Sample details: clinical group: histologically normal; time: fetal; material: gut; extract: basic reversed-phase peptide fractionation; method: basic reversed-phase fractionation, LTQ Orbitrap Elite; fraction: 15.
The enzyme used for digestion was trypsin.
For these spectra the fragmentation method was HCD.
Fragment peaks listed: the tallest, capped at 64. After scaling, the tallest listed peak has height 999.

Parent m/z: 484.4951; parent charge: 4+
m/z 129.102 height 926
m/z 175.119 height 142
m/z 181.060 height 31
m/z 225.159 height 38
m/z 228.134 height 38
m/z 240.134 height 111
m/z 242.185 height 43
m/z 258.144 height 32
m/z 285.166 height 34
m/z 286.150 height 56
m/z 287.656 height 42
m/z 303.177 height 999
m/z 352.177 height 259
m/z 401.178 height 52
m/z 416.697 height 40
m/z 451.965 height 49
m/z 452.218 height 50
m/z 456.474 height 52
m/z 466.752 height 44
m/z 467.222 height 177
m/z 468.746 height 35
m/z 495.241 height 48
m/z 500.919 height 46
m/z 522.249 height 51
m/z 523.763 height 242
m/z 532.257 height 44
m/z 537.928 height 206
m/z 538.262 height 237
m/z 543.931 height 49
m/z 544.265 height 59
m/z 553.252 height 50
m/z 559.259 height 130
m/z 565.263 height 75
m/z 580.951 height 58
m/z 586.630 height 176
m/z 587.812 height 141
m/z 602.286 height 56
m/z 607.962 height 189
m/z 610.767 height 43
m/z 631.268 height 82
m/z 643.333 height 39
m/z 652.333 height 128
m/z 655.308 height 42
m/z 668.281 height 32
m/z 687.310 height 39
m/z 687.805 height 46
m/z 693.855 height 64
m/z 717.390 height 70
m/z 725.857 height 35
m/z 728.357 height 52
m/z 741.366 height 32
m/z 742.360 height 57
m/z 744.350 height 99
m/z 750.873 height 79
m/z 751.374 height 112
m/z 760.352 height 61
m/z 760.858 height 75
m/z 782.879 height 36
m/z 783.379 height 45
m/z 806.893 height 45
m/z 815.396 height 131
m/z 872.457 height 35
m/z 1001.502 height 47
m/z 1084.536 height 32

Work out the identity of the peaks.
175.119 is y1, 303.177 is y2, 287.656 is y4++, 352.177 is y5++, 416.697 is y6++, 467.222 is y7++, 523.763 is y8++, 587.812 is y9++, 652.333 is y10++, 725.857 is y11++, 522.249 is y12+++, 565.263 is y13+++, 607.962 is y14+++, 242.185 is b2, 285.166 is y2-H2O, 286.150 is y2-NH3, 401.178 is y3-NH3, 643.333 is y10-H2O++, 693.855 is y11-CH4SO++, 225.159 is b2-NH3, 750.873 is b12-NH3++, 240.134 is internal KE-H2O, 258.144 is internal KE, 751.374 is b12-NH3++ iso1

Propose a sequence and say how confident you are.
LKENM(+15.99)EKLTEERDQR, 0.99